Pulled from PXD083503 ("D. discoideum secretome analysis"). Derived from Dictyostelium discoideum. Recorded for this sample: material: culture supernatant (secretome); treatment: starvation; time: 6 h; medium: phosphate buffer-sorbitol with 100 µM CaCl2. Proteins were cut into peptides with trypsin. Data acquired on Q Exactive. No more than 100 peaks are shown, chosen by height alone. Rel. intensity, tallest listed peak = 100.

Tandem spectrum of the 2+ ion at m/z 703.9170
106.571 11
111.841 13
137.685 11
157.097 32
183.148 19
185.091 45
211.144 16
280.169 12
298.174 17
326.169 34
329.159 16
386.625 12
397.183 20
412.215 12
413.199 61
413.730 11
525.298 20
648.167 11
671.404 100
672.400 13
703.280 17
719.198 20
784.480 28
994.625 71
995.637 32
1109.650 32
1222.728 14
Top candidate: SPIDPIIPSNLLK, probability 90%
Modified residues: none
Calculated monoisotopic mass: 1405.8181 Da
Mass error: +1.0 ppm
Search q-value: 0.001
Source protein: Dipeptidyl aminopeptidase (DDB_G0275693, Q95UC5)
Protein positions: 152-164
Observed mass: 1405.819 Da
Identified fragments: 157.097 a2, 183.148 int(PI-CO), 185.091 b2, 211.144 int(PI), 298.174 b3, 326.169 int(PID), 412.215 int(IPSN), 413.199 b4, 525.298 int(PSNLL), 671.404 y6, 784.480 y7, 994.625 y9, 1109.650 y10, 1222.728 y11